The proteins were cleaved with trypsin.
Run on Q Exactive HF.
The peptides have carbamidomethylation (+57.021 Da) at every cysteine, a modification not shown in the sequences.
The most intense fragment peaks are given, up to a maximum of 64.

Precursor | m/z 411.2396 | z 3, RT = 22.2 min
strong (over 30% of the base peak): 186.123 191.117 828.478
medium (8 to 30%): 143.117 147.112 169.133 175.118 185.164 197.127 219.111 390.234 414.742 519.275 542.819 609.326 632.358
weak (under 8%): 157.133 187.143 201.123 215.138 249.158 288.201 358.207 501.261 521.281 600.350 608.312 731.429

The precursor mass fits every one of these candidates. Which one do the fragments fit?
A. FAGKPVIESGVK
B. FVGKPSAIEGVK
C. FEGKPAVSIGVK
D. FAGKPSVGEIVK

FAGKPVIESGVK, option A. Matching the b and y ions to the spectrum gives 10 for A, 2 for B, 2 for C and 6 for D.

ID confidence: 99%
Marked peaks: 828.478 (y8); 186.123 (int(GK)); 191.117 (a2); 147.112 (y1); 414.742 (y8^2); 390.234 (y4); 632.358 (y6); 519.275 (y5); 197.127 (int(PV)); 219.111 (b2); 169.133 (int(PV-28)); 542.819 (y11^2); 731.429 (y7); 600.350 (b6); 501.261 (y5-18)